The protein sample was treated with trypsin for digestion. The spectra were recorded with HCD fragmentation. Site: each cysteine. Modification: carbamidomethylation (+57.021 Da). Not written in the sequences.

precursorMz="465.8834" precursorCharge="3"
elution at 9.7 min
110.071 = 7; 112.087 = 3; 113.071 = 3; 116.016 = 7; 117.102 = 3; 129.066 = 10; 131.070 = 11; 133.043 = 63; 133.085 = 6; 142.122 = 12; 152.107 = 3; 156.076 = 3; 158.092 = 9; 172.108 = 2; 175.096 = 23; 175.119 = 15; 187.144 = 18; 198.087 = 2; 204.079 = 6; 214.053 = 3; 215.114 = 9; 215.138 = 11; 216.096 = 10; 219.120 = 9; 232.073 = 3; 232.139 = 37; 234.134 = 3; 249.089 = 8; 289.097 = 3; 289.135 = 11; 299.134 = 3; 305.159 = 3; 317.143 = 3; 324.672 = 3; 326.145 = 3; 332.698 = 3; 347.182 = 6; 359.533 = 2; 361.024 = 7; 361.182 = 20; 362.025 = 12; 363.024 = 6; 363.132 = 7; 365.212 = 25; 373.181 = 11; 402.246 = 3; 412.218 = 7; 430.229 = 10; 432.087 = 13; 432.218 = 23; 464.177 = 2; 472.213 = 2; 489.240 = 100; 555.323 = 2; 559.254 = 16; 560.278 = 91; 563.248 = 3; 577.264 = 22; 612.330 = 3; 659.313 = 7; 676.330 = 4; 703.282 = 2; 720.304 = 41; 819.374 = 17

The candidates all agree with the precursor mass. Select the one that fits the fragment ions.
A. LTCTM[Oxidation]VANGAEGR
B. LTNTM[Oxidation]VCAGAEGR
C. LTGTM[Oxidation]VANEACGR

LTNTM[Oxidation]VCAGAEGR, option B. How many b and y ions match? 6 for A, 12 for B and 3 for C.

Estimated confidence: 0.99
Annotated peaks: 112.087 = imm(R-17), 129.066 = internal-AG, 133.043 = imm(C(cam)), 158.092 = y(1)-17, 175.119 = y(1), 187.144 = a(2), 198.087 = internal-TN-18, 204.079 = internal-CA-28, 215.114 = y(2)-17, 215.138 = b(2), 216.096 = internal-TN, 232.073 = internal-CA, 232.139 = y(2), 249.089 = internal-TM[Oxidation], 289.097 = internal-CAG, 299.134 = internal-TNT-18, 317.143 = internal-TNT, 361.182 = y(3), 363.132 = internal-NTM[Oxidation], 412.218 = b(4)-18, 430.229 = b(4), 432.218 = y(4), 464.177 = internal-TNTM[Oxidation], 472.213 = y(5)-17, 489.240 = y(5), 559.254 = b(5)-18, 560.278 = y(6), 577.264 = b(5), 612.330 = b(6)-64, 676.330 = b(6), 703.282 = y(7)-17, 720.304 = y(7), 819.374 = y(8)